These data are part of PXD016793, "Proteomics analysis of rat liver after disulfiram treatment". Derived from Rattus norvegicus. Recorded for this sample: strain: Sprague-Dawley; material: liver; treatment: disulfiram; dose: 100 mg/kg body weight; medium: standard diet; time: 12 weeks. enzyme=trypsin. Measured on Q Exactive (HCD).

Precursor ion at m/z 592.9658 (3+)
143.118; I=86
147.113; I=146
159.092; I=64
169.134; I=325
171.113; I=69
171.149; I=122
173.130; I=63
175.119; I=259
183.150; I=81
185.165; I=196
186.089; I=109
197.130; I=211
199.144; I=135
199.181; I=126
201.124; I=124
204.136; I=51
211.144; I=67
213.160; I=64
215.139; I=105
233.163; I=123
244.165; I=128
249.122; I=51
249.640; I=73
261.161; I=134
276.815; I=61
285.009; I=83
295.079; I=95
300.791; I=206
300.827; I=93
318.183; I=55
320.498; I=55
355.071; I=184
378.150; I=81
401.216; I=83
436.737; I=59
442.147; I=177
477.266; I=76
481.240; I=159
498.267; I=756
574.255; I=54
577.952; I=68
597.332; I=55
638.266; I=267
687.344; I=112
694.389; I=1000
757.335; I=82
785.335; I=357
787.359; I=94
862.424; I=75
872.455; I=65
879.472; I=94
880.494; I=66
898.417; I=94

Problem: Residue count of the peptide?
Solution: It has 15 residues.

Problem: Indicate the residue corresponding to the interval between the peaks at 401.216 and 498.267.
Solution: Between the peaks lies a gap of 97.051, matching proline (P), for which the residue mass is 97.053.

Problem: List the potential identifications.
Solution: M[+15.9949]M[+15.9949]FPVFLGQPVPPER (prob. 0.99)

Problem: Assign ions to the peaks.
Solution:
y(1)+ 175.12
y(3)+ 401.22
y(4)+ 498.27
y(4)++ 249.64
y(5)+ 597.33
y(6)+ 694.39
y(8)+ 879.47
b(2)+ 295.08
b(3)+ 442.15
b(5)+ 638.27
b(6)+ 785.34
b(7)+ 898.42
y(4)-NH3+ 481.24
b(3)-CH4SO+ 378.15
int. LG-CO 143.12
int. PV-CO 169.13
int. LG 171.11
int. GQ 186.09
int. PV 197.13
int. FL-CO 233.16
int. FL 261.16
int. FLG 318.18

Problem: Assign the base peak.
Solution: m/z 694.389 is identified as y(6)+, representing the last 6 residues (PVPPER), charge 1+.

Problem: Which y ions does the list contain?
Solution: y1, y3, y4, y5, y6 and y8.

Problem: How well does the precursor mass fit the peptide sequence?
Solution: The deviation from the calculated m/z of 592.9652 is +0.9 ppm.